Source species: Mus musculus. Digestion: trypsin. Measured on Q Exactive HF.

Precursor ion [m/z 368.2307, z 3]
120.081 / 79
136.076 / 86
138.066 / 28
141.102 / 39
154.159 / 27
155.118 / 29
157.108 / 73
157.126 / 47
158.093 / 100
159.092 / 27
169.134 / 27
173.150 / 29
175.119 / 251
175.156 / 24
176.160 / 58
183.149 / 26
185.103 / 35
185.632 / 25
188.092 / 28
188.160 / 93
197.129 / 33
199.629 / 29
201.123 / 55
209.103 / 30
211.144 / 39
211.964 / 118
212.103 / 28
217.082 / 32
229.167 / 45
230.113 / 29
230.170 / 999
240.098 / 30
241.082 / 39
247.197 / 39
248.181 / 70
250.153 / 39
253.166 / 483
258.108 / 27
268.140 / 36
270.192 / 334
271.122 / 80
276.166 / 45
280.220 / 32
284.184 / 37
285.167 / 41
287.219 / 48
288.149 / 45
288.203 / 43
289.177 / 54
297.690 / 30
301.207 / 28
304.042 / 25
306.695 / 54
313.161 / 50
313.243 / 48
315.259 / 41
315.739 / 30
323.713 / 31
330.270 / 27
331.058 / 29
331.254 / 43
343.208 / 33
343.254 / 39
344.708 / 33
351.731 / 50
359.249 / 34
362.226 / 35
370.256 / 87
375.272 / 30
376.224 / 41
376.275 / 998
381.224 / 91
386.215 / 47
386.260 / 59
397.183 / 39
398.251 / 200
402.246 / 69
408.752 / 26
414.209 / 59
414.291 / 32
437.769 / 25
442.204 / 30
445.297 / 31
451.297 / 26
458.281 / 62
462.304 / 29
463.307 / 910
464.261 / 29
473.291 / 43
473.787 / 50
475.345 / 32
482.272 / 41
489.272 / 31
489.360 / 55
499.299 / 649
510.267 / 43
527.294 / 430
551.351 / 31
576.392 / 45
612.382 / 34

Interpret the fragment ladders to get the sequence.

The precursor has m/z 368.2307 and charge 3+, which gives a neutral mass of 1101.670 Da.

From the C-terminus, the y series, with water plus one proton (19.018) as its origin:
y1 376.275: +357.257 = K(+229.16)
y2 463.307: +87.032 = S
y3 576.392: +113.085 = L/I
Subtract the last y ion from the whole peptide (MH+): 526.29 = a gap, not read here

Series: b; read from: N-terminus; start: a proton (1.007):
b2 270.192: +269.185 = maybe L/I + R; order not shown
b3 398.251: +128.059 = Q
b4 527.294: +129.043 = E
Mass difference, last b ion to MH+ minus H2O: 557.37 = a gap, not read here

Result: [gap 269.185]QELSK(tmt), incomplete where a mass is shown. Any L could be I.

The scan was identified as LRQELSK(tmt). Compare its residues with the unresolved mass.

LR weighs 269.185, for the gap of 269.185.
Its calculated mass is 1101.671 Da, and the precursor gives 1101.670.

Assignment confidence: probable, 90%
Alternatives: IRQELSK(tmt) (unlikely, 5%)
Ion assignments (first sequence): 376.275 y1; 463.307 y2; 576.392 y3; 270.192 b2; 398.251 b3; 199.629 b3(2+); 527.294 b4; 359.249 y1-NH3; 445.297 y2-H2O; 344.708 y4-NH3(2+); 253.166 b2-NH3; 381.224 b3-NH3; 510.267 b4-NH3; 370.256 a3; 499.299 a4; 362.226 precursor-H2O(3+); 201.123 LS internal; 230.113 QE-CO internal; 240.098 QE-H2O internal; 258.108 QE internal; 285.167 RQ internal; 414.209 RQE internal; 230.170 tag ion